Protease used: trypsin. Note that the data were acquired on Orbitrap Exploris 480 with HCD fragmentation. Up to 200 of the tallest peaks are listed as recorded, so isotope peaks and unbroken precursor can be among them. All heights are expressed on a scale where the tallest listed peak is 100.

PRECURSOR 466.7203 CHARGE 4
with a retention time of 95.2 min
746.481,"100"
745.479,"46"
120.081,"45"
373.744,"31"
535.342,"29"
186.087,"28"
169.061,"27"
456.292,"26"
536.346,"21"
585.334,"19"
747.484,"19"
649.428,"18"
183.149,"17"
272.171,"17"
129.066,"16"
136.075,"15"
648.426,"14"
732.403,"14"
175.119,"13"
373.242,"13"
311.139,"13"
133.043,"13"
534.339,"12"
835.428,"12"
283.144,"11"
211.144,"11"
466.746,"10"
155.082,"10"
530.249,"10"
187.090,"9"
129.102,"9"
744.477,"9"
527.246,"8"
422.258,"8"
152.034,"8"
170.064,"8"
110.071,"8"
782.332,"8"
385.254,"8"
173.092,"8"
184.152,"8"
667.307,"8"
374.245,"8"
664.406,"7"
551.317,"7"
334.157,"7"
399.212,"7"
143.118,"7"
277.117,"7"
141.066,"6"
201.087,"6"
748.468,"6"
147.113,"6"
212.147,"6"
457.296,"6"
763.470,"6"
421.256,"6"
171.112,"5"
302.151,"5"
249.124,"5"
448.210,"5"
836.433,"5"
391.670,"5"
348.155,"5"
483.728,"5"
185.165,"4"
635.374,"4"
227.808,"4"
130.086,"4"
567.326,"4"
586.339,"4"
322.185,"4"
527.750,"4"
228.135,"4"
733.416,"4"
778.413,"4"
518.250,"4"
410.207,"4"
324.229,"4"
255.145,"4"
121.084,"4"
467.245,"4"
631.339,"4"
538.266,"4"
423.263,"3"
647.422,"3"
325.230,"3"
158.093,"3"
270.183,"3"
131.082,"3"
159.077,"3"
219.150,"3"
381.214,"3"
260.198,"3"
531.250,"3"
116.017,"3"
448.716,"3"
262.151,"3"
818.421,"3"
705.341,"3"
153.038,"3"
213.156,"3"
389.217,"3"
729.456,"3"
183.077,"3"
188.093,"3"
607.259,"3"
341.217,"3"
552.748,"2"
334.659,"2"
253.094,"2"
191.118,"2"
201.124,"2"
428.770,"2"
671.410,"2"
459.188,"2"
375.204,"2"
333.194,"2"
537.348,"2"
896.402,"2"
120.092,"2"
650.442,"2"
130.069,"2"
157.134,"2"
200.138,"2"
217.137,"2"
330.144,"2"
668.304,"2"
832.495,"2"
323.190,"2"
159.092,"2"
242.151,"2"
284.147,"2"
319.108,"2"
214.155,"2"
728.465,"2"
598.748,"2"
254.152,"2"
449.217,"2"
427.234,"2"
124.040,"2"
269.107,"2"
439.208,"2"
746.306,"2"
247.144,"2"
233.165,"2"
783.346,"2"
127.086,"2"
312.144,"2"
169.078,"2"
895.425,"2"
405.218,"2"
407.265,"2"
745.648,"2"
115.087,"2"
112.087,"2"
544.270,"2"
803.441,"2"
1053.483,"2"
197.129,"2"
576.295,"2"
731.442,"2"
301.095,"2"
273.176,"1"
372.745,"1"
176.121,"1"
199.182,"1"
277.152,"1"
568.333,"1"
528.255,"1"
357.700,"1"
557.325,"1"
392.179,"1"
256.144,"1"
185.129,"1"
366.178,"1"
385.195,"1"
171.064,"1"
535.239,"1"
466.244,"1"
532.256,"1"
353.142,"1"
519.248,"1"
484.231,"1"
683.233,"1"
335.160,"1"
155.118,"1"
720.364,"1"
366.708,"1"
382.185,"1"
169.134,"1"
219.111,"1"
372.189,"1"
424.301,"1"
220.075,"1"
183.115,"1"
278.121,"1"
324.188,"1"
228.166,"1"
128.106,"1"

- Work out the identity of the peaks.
  110.071 (imm(H)), 112.087 (imm(R-NH3)), 120.081 (imm(F)), 121.084 (imm(F) M+1), 133.043 (imm(C(cam))), 136.075 (imm(Y)), 158.093 (y1-NH3), 175.119 (y1), 176.121 (y1 M+1), 262.151 (y2), 283.144 (a2), 284.147 (a2 M+1), 301.095 (internal C[Carbamidomethyl]SA-H2O), 311.139 (b2), 312.144 (b2 M+1), 319.108 (internal C[Carbamidomethyl]SA), 334.157 (y5++), 334.659 (y5++ M+1), 335.160 (y5++ M+2), 341.217 (internal VQL), 366.178 (internal LDH), 375.204 (internal FVQ), 382.185 (y3-NH3), 391.670 (y6++), 399.212 (y3), 410.207 (b3), 439.208 (y7-H2O++), 448.210 (y7++), 448.716 (y7++ M+1), 449.217 (y7++ M+2), 483.728 (y8++), 484.231 (y8++ M+1), 518.250 (y9-H2O++), 527.246 (y9++), 527.750 (y9++ M+1), 528.255 (y9++ M+2), 530.249 (y4), 531.250 (y4 M+1), 532.256 (y4 M+2), 538.266 (b4), 598.748 (y10-NH3++), 607.259 (y10++), 667.307 (y5), 668.304 (y5 M+1), 782.332 (y6), 895.425 (y7), 1053.483 (y9)

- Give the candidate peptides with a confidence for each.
  YFVQLC[Carbamidomethyl]SALDHMHSR (0.99)
Another precursor seems to contribute: GQPLLVFR/2 at m/z 465.28, with 186.087 (b2), 322.185 (y2), 421.256 (y3), 534.339 (y4), 647.422 (y5), 744.477 (y6)